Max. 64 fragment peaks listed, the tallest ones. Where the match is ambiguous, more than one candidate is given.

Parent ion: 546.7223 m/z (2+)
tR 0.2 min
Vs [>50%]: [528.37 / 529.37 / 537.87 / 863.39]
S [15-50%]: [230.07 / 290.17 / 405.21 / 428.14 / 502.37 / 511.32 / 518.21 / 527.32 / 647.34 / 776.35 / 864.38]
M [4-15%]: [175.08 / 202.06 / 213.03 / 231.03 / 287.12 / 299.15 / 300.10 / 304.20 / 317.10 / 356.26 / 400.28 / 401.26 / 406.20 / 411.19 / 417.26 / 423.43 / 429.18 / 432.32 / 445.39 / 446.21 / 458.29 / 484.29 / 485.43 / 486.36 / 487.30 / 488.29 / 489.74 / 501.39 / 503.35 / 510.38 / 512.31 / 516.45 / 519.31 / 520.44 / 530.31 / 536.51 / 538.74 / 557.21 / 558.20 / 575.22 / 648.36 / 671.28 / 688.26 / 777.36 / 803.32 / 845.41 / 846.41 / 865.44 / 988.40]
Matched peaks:
mz,ion
175.08,y1+
290.17,y2+
405.21,y3+
518.21,y4+
647.34,y5+
776.35,y6+
863.39,y7+
432.32,y7++
489.74,y8++
230.07,b2+
317.10,b3+
446.21,b4+
575.22,b5+
688.26,b6+
803.32,b7+
845.41,y7-H2O+
213.03,b2-NH3+
299.15,b3-H2O+
428.14,b4-H2O+
557.21,b5-H2O+
558.20,b5-NH3+
671.28,b6-NH3+
202.06,a2+
537.87,p-H2O++
406.20,y3+ 13C
519.31,y4+ 13C
648.36,y5+ 13C
777.36,y6+ 13C
864.38,y7+ 13C
Best candidate: NDSEELDDR, probability 0.99
Mods: none; Chemical formula: C41H65N13O22; Monoisotopic mass: 1091.4367 Da; Intensity explained: 61%; Cleavages seen: 8 of 8; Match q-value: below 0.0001; Order taken from the database: none

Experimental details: Digested with trypsin. The peptides were measured on LTQ Orbitrap Velos. Fragment m/z values are accurate only to about 0.5.